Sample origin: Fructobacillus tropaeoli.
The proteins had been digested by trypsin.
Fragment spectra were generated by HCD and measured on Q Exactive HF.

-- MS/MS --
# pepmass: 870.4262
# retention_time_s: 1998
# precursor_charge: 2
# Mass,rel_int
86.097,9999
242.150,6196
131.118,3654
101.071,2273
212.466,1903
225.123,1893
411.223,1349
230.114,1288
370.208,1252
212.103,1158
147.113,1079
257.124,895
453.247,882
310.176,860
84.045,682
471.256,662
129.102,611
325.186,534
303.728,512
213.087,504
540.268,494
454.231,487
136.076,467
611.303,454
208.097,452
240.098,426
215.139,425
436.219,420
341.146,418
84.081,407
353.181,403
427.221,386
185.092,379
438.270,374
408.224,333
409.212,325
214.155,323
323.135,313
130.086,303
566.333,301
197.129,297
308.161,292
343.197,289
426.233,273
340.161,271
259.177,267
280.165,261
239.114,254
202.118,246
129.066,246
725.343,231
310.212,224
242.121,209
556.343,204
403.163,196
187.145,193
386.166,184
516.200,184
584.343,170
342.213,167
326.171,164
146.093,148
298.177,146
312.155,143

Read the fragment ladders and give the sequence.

Precursor (2+) at m/z 870.4262: neutral mass 1738.838 Da.

y series, read from the C-terminus, beginning at water plus a proton (19.018):
y1 147.113: +128.095 = K
y2 310.176: +163.063 = Y
y3 411.223: +101.047 = T
y4 540.268: +129.045 = E
y5 611.303: +71.035 = A
y6 725.343: +114.040 = N
Delta mass, final y ion to intact peptide (MH+): 1014.50 = a stretch that the mass alone does not identify

Starting from a proton (1.007), the b series reads from the N-terminus:
b2 242.150: +241.143 = tentatively L/I + Q, order unknown
b3 370.208: +128.058 = Q
b4 471.256: +101.048 = T
b5 584.343: +113.087 = L/I

Given the precursor mass, the b ion at 584.343 and the y ion at 725.343 break bonds that are 431.17 apart: a stretch that the mass alone does not identify

Result: {241.143}QTL{431.17}NAETYK, incomplete where a mass is shown. L is written for L/I.

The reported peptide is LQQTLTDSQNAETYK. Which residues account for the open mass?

241.143 = LQ (calculated 241.143)
431.17 = TDSQ (calculated 431.165)
Calculated mass 1738.837 Da; observed 1738.838 Da.

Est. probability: 99%
Marked peaks: imm. E-H2O 84.045 | imm. K-NH3 84.081 | imm. L/I 86.097 | imm. Q 101.071 | y1-H2O 129.102 | y1-NH3 130.086 | imm. Y 136.076 | y1 147.113 | internal TL-CO 187.145 | internal TL-H2O 197.129 | internal QT-CO 202.118 | internal QT-H2O 212.103 | a2 214.155 | internal TL 215.139 | b2-NH3 225.123 | internal QT 230.114 | b2 242.150 | internal QQ 257.124 | y2 310.176 | internal QTL-H2O 325.186 | a3 342.213 | internal QTL 343.197 | b3-NH3 353.181 | b3 370.208 | y3 411.223 | b4-H2O 453.247 | b4-NH3 454.231 | b4 471.256 | y4 540.268 | a5 556.343 | b5-H2O 566.333 | b5 584.343 | y5 611.303 | y6 725.343